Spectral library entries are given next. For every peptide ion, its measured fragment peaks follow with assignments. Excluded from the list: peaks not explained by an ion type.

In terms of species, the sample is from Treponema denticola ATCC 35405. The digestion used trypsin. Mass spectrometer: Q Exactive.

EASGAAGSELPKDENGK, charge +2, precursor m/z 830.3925
mass:129.102 | intensity:21 | id:y1-H2O; mass:145.061 | intensity:10 | id:SG internal; mass:173.092 | intensity:14 | id:a2;
mass:183.076 | intensity:10 | id:b2-H2O; mass:198.087 | intensity:6 | id:ASG-H2O internal; mass:201.087 | intensity:16 | id:b2;
mass:204.134 | intensity:11 | id:y2; mass:216.098 | intensity:21 | id:ASG internal; mass:226.155 | intensity:22 | id:PK internal;
mass:270.109 | intensity:9 | id:b3-H2O; mass:287.136 | intensity:13 | id:ASGA internal; mass:318.177 | intensity:11 | id:y3;
mass:327.129 | intensity:35 | id:b4-H2O; mass:345.140 | intensity:9 | id:b4; mass:388.183 | intensity:8 | id:a5;
mass:398.167 | intensity:31 | id:b5-H2O; mass:416.177 | intensity:11 | id:b5; mass:447.219 | intensity:9 | id:y4;
mass:469.201 | intensity:8 | id:b6-H2O; mass:470.226 | intensity:7 | id:PKDE internal; mass:562.247 | intensity:19 | id:y5;
mass:584.264 | intensity:8 | id:PKDEN internal; mass:641.286 | intensity:9 | id:PKDENG internal; mass:690.340 | intensity:6 | id:y6;
mass:769.385 | intensity:17 | id:y7-H2O; mass:770.368 | intensity:23 | id:y7-NH3; mass:787.393 | intensity:100 | id:y7;
mass:900.479 | intensity:19 | id:y8; mass:1029.518 | intensity:8 | id:y9; mass:1116.549 | intensity:10 | id:y10;
mass:1173.573 | intensity:31 | id:y11; mass:1244.615 | intensity:19 | id:y12
Probability correct: 0.99

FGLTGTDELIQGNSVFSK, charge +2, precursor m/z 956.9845
mass:120.081 | intensity:100 | id:immonium F; mass:129.102 | intensity:67 | id:y1-H2O; mass:130.086 | intensity:22 | id:y1-NH3;
mass:147.113 | intensity:46 | id:y1; mass:159.076 | intensity:20 | id:TG internal; mass:177.102 | intensity:18 | id:a2;
mass:187.144 | intensity:16 | id:LT-CO internal; mass:205.097 | intensity:73 | id:b2; mass:215.139 | intensity:35 | id:LT internal;
mass:216.134 | intensity:16 | id:y2-H2O; mass:234.145 | intensity:67 | id:y2; mass:245.077 | intensity:24 | id:DE internal;
mass:254.150 | intensity:22 | id:GLT-H2O internal; mass:272.160 | intensity:33 | id:GLT internal; mass:318.181 | intensity:33 | id:b3;
mass:358.162 | intensity:32 | id:DEL internal; mass:375.151 | intensity:20 | id:TGTD internal; mass:381.214 | intensity:96 | id:y3;
mass:401.219 | intensity:16 | id:b4-H2O; mass:419.230 | intensity:16 | id:b4; mass:480.281 | intensity:21 | id:y4;
mass:567.314 | intensity:31 | id:y5; mass:681.356 | intensity:18 | id:y6; mass:738.378 | intensity:78 | id:y7;
mass:848.426 | intensity:20 | id:y8-H2O; mass:849.410 | intensity:55 | id:y8-NH3; mass:866.435 | intensity:38 | id:y8;
mass:979.520 | intensity:46 | id:y9; mass:1092.605 | intensity:19 | id:y10
Probability correct: 0.99